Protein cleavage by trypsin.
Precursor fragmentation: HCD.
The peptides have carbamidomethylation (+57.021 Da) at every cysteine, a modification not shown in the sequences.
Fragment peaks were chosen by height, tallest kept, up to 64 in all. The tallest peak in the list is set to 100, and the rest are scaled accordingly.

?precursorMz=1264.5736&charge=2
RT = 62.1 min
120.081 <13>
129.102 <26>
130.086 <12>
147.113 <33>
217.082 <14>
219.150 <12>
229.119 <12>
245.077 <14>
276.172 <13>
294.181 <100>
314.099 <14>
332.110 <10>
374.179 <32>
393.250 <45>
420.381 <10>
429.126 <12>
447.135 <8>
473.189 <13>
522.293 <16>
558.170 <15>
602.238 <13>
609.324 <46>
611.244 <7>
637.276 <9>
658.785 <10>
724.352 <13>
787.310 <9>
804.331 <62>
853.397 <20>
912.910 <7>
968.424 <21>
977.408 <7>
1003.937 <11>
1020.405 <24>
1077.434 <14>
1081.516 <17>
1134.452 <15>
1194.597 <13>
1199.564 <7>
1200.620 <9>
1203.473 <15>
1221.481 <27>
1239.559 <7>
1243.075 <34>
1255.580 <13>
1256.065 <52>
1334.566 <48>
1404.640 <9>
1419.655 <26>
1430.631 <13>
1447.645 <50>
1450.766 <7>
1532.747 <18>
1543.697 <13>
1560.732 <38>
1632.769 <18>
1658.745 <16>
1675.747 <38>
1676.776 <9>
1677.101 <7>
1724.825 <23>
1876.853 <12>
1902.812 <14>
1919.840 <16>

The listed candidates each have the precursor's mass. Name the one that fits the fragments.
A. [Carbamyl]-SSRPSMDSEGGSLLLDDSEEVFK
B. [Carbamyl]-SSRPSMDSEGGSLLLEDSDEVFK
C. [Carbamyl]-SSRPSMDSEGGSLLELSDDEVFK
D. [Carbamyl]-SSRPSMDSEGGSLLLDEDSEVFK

Option D. Matches among the b and y ions: 22 for A, 21 for B, 18 for C and 25 for D.

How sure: 99%
Marked peaks: 147.113 [y1+], 294.181 [y2+], 393.250 [y3+], 522.293 [y4+], 609.324 [y5+], 724.352 [y6+], 853.397 [y7+], 968.424 [y8+], 1081.516 [y9+], 1194.597 [y10+], 1724.825 [y16+], 1199.564 [y22++], 374.179 [b3+], 804.331 [b7+], 1020.405 [b9+], 1077.434 [b10+], 1134.452 [b11+], 1221.481 [b12+], 611.244 [b12++], 1334.566 [b13+], 1447.645 [b14+], 1560.732 [b15+], 1675.747 [b16+], 1919.840 [b18+], 1003.937 [b19++], 129.102 [y1-H2O+], 130.086 [y1-NH3+], 276.172 [y2-H2O+], 787.310 [b7-NH3+], 1203.473 [b12-H2O+], 602.238 [b12-H2O++], 658.785 [b13-H2O++], 1430.631 [b14-NH3+], 1543.697 [b15-NH3+], 1658.745 [b16-NH3+], 1902.812 [b18-NH3+], 1419.655 [a14+], 1532.747 [a15+], 1255.580 [precursor-H2O++], 1256.065 [precursor-NH3++], 217.082 [int(SE)], 229.119 [int(LD)], 245.077 [int(DE)], 314.099 [int(DSE-H2O)], 332.110 [int(DSE)], 447.135 [int(DEDS)], 473.189 [int(LDED)], 120.081 [immonium F]